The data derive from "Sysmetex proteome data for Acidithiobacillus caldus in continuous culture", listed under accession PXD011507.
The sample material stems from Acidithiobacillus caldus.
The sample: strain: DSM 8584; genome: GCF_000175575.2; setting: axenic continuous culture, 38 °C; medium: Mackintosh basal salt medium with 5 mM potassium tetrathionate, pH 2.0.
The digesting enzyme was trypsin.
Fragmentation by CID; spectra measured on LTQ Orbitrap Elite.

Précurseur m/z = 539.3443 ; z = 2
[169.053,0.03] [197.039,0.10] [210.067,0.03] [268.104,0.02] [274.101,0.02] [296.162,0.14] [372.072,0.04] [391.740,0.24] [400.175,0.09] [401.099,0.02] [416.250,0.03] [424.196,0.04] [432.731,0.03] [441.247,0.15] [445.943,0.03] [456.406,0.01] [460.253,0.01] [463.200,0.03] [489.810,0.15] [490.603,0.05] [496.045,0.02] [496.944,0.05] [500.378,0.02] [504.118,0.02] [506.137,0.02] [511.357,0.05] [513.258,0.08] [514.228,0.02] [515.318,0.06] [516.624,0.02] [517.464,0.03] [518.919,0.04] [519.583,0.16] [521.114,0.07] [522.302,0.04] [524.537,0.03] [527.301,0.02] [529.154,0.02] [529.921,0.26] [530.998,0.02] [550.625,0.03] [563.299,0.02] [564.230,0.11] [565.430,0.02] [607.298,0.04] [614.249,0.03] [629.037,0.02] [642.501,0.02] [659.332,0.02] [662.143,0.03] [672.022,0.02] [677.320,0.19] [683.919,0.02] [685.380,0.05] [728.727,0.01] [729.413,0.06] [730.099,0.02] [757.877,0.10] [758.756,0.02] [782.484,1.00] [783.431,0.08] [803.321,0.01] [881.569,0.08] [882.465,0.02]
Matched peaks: 782.484 is y8, 391.740 is y8(2+), 489.810 is y10(2+), 881.569 is y9, 515.318 is y5, 416.250 is y4
Likeliest peptide: VPVPGIVGIAR (confidence 0.99)
Mods: none
Molecular formula: C50H88N14O12
Mass error: +3.2 ppm
Bond coverage: 5 of 10
Organism: Acidithiobacillus caldus